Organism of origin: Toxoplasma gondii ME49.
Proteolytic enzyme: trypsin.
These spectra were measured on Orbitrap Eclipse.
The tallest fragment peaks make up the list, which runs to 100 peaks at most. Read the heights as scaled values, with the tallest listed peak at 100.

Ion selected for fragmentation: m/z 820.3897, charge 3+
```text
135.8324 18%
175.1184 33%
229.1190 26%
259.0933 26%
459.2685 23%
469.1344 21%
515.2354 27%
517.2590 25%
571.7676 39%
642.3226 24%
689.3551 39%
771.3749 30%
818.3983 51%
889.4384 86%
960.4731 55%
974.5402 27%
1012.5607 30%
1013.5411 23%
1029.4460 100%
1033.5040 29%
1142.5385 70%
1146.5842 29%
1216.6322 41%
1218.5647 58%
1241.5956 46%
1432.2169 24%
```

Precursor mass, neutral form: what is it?
The m/z less the proton mass (1.00728), all multiplied by 3, is 2458.147 Da.

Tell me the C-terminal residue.
It is arginine (R).

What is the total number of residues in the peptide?
22 residues.

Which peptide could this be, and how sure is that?
RGEEAVEEELVEEAAETEVGQR [0.99]

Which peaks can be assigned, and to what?
y1 175.1184
y4 459.2685
y6 689.3551
y7 818.3983
y8 889.4384
y9 960.4731
y11 1218.5647
b6 642.3226
b7 771.3749
b9 1029.4460
b9 2+ 515.2354
b10 1142.5385
b10 2+ 571.7676
b11 1241.5956
int. VE 229.1190
int. EE 259.0933

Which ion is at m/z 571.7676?
The m/z 571.7676 peak is b10 2+, meaning the first 10 residues (RGEEAVEEEL), charge 2+.

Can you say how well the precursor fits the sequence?
The deviation from the calculated m/z of 820.3893 is +0.5 ppm.